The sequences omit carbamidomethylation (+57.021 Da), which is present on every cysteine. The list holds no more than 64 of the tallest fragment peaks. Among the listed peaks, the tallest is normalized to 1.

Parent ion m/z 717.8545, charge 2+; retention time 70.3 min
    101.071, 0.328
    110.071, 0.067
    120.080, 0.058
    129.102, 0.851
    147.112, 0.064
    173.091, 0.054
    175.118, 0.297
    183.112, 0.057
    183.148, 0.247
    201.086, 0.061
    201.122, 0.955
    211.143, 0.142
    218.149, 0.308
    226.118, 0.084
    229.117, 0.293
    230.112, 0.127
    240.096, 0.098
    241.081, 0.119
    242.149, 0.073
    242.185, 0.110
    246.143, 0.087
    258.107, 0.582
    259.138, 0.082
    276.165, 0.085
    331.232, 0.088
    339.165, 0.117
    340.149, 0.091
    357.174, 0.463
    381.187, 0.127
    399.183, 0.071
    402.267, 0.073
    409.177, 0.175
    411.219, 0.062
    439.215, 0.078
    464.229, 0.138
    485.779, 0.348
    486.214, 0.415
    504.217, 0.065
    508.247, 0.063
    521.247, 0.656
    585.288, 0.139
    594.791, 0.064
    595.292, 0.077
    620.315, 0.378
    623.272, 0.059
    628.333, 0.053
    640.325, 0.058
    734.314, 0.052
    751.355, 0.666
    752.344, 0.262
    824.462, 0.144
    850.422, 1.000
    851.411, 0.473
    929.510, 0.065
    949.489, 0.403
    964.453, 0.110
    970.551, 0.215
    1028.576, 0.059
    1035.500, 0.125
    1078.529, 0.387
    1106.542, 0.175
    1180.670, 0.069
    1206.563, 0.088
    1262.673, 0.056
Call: DIQEVVMVGGMTR [0.99]
PTMs: none; Molecular formula: C59H103N17O20S2; Calculated mass: 1433.7007 Da; Precursor error: -4.3 ppm; Matched intensity: 59%; Bond coverage: 10 of 12; Source protein: Chaperone protein DnaK (dnaK, A0A0K2GDF1); Residues: 328-340; Measured neutral mass: 1433.694 Da
What each peak is:
- imm. Q, 101.071
- y1, 175.118
- a2, 201.122
- b2, 229.117
- internal QE-28, 230.112
- internal QE-18, 240.096
- internal IQ, 242.149
- internal QE, 258.107
- y2-17, 259.138
- y2, 276.165
- b3-18, 339.165
- b3-17, 340.149
- b3, 357.174
- y4, 464.229
- b4, 486.214
- y5-17, 504.217
- y5, 521.247
- b5, 585.288
- y11-18^2, 594.791
- y11-17^2, 595.292
- y6, 620.315
- y7, 751.355
- y8, 850.422
- y9, 949.489
- y10, 1078.529

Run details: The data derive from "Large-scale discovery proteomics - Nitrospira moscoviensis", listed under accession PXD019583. This one is from Nitrospira moscoviensis. Recorded for this sample: run type: fraction series; strain: M-1; genome: NZ_CP011801.1; material: cells; medium: NOB mineral salts medium with nitrite; setting: membrane bioreactor, steady state; extract: soluble protein fraction, high pH reversed-phase fractionated; fraction: high pH fraction 5. Proteolysis: trypsin. Measurements were performed with Q Exactive as the instrument.